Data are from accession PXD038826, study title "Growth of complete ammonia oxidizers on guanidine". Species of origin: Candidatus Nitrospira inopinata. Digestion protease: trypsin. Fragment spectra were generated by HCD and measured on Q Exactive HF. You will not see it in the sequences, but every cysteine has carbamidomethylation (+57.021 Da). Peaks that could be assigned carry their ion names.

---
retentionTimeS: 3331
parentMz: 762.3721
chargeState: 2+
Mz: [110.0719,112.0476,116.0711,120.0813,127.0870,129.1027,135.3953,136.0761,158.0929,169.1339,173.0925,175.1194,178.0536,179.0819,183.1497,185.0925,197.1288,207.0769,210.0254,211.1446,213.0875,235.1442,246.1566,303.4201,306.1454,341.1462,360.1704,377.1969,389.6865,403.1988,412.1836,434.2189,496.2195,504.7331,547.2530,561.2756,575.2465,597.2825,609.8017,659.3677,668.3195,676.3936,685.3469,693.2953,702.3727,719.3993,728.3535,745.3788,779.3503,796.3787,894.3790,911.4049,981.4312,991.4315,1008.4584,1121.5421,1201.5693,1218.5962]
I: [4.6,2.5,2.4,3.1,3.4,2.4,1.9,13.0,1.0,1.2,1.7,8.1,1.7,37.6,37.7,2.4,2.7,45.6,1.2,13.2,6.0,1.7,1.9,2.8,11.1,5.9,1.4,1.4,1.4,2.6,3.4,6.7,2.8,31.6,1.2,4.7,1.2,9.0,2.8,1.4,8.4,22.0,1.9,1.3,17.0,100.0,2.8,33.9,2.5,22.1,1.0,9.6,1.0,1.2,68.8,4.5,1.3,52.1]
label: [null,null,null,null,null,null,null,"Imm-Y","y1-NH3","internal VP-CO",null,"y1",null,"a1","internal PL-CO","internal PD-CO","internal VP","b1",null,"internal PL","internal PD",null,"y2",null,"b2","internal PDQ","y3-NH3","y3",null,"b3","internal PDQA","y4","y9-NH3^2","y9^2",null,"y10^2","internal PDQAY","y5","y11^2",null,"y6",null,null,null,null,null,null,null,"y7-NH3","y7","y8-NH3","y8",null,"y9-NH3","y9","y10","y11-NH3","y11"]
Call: [+43.0058]-YVPLPDQAYGMAR
Assignment confidence: probable, 90%
Other candidates: none close
Modifications: carbamylation on the N-terminus | Calculated mass: 1522.7238 Da | Mass error: +3.8 ppm | Intensity explained: 67% | Cleavages seen: 12 of 12 | Protein: Phosphate-binding protein (NITINOP_1322, A0A0S4KSL8) | Residues: 292-304 | Organism: Candidatus Nitrospira | Order not fixed by the main ion series: none